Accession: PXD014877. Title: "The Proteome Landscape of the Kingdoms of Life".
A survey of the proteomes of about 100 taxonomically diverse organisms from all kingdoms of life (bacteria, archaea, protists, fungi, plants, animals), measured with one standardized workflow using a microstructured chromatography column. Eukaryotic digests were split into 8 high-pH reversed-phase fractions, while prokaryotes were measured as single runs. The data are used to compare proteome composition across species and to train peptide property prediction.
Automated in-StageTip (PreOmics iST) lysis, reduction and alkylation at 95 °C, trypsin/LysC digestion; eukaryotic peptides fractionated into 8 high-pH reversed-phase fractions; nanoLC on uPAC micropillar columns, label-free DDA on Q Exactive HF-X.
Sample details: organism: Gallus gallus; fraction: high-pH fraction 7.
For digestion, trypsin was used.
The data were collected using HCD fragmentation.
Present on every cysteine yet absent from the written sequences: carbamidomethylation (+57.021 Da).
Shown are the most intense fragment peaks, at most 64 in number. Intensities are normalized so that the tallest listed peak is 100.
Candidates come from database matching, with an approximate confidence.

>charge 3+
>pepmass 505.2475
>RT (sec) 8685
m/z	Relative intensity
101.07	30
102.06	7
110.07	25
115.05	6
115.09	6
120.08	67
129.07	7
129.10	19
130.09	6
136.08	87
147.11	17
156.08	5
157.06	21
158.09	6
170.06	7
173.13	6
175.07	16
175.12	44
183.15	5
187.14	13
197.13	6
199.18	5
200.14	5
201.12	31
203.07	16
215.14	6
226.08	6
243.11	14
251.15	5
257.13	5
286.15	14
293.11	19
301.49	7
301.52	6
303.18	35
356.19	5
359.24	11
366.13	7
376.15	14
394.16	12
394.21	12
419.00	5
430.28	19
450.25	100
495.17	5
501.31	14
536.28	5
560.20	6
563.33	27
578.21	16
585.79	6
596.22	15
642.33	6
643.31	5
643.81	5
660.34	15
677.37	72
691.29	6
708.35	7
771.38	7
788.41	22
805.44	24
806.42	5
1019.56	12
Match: SDYETLQNLFQR (0.99)
Modifications: none
Theoretical neutral mass: 1512.7209 Da
Error: -0.1 ppm
Explained intensity: 70%
Bond coverage: 10 of 11
From protein: Golgi associated, gamma adaptin ear containing, ARF binding protein 2 (GGA2, A0A8V0Z1L8)
Location: 241-252
Precursor neutral mass: 1512.721 Da
Ions assigned: {"175.12": "y1", "303.18": "y2", "450.25": "y3", "563.33": "y4", "677.37": "y5", "805.44": "y6", "1019.56": "y8", "203.07": "b2", "366.13": "b3", "495.17": "b4", "596.22": "b5", "158.09": "y1-NH3", "286.15": "y2-NH3", "660.34": "y5-NH3", "788.41": "y6-NH3", "578.21": "b5-H2O", "691.29": "b6-H2O", "175.07": "a2", "187.14": "TL-CO internal", "197.13": "TL-H2O internal", "215.14": "TL internal", "243.11": "QN internal", "293.11": "YE internal", "356.19": "LQN internal", "376.15": "YET-H2O internal", "394.16": "YET internal", "101.07": "immonium Q", "102.06": "immonium E", "120.08": "immonium F", "136.08": "immonium Y"}